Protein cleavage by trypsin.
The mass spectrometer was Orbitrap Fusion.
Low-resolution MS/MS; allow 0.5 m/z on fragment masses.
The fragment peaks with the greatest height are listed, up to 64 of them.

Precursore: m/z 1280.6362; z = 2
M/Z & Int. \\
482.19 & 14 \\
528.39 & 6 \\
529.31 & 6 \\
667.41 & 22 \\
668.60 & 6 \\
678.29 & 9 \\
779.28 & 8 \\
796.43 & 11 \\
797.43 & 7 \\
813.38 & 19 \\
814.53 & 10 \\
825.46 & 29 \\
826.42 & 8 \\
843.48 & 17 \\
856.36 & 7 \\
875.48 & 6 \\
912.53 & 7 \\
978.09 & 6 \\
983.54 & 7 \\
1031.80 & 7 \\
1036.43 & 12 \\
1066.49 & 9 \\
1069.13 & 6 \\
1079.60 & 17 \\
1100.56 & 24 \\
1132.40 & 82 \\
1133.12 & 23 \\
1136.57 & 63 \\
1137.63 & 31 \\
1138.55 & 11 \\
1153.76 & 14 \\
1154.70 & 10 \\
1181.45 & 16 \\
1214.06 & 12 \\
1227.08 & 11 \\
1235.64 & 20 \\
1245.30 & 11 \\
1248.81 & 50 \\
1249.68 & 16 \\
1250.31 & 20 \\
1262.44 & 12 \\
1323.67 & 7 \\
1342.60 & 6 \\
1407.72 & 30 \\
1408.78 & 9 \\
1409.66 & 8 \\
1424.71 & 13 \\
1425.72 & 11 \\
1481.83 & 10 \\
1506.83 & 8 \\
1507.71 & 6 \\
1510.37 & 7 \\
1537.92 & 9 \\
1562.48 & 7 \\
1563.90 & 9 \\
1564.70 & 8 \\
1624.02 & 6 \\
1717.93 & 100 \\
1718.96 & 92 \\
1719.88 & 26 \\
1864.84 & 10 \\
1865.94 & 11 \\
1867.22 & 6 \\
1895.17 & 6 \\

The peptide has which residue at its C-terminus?
R = arginine.

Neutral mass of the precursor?
2559.258 Da [(m/z − 1.00728) × 2].

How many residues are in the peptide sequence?
The peptide is 24 residues long.

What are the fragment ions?
- 667.41: y5+
- 796.43: y6+
- 1079.60: y9+
- 1136.57: y10+
- 1235.64: y11+
- 1407.72: y12+
- 1506.83: y13+
- 1563.90: y14+
- 1717.93: y16+
- 1864.84: y17+
- 1132.40: y21++
- 482.19: b5+
- 843.48: b8+
- 1153.76: b12+
- 1424.71: b14+
- 1481.83: b15+
- 779.28: y6-NH3+
- 678.29: b7-H2O+
- 825.46: b8-H2O+
- 1036.43: b11-H2O+
- 912.53: a9+
- 668.60: y5+ 13C
- 797.43: y6+ 13C
- 1137.63: y10+ 13C
- 1154.70: b12+ 13C
- 1408.78: y12+ 13C
- 1425.72: b14+ 13C
- 1507.71: y13+ 13C
- 1564.70: y14+ 13C
- 1718.96: y16+ 13C
- 1865.94: y17+ 13C

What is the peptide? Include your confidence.
TPVPSTLM(ox)PGGVD(cam)VGPSVESYELR, 90%

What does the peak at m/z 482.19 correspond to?
What appears at m/z 482.19 is b5+, namely the first 5 residues (TPVPS), charge 1+.

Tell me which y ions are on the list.
y5, y6, y9, y10, y11, y12, y13, y14, y16, y17 and y21.